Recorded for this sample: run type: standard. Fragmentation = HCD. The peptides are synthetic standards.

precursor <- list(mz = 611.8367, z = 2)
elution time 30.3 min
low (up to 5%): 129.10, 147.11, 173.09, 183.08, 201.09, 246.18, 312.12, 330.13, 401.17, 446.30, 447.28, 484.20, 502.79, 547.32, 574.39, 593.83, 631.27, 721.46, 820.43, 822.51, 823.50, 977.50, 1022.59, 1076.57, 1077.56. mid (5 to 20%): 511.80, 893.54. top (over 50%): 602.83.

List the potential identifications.
EAEATFKSLVK
ID confidence: confident
Alternatives: none

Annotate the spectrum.
602.83: parent-H2O++
511.80: y9++
893.54: y8+
822.51: y7+
147.11: y1+
547.32: y10++
1076.57: b10+
201.09: b2+
721.46: y6+
330.13: b3+
1022.59: y9+
447.28: y8++
446.30: y4+
183.08: b2-H2O+
246.18: y2+
312.12: b3-H2O+
574.39: y5+
173.09: a2+
977.50: b9+
129.10: y1-H2O+
401.17: b4+
502.79: y9-H2O++
484.20: b5-H2O+
631.27: b6-H2O+

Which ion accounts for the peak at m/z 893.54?
The annotation at m/z 893.54 is y8+, which stands for the last 8 residues (ATFKSLVK), charge 1+.

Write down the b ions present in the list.
b2, b3, b4, b9 and b10.

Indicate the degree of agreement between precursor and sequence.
-1.4 ppm, based on a calculated m/z of 611.8375.